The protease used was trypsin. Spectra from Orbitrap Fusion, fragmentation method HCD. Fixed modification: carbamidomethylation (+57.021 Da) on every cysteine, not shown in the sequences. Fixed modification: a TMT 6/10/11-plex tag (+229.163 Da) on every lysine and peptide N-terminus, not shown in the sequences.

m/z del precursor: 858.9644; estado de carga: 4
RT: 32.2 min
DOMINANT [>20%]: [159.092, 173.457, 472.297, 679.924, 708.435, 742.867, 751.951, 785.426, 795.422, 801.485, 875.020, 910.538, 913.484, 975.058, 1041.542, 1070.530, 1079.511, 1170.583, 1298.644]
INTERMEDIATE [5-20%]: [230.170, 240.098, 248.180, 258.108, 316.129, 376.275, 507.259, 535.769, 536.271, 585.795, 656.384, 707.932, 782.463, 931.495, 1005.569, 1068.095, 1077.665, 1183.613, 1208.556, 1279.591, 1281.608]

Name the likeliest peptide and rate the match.
ELPSEQQEQWEAFVSGPLAETNKK
P(correct): 99%

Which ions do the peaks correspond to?
159.092 = W immonium, 230.170 = intact tag, 240.098 = internal EQ-H2O, 258.108 = internal EQ, 316.129 = internal WE, 376.275 = y1, 472.297 = b2, 656.384 = b4, 679.924 = y8 2+, 708.435 = y9 2+, 751.951 = y10 2+, 785.426 = b5, 801.485 = y11 2+, 875.020 = y12 2+, 910.538 = y13 2+, 913.484 = b6, 975.058 = y14 2+, 1041.542 = b7, 1068.095 = y15 2+, 1077.665 = y5, 1170.583 = b8, 1281.608 = b9-NH3, 1298.644 = b9

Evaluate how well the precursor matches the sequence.
The calculated m/z equals 858.9618; accordingly, the error equals +3.0 ppm.

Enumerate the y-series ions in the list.
y1, y5, y8, y9, y10, y11, y12, y13, y14 and y15.

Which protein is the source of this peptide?
Serine/threonine-protein phosphatase 6 regulatory subunit 1 (PPP6R1, Q9UPN7), residues 493 to 516.

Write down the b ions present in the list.
b2, b4, b5, b6, b7, b8 and b9.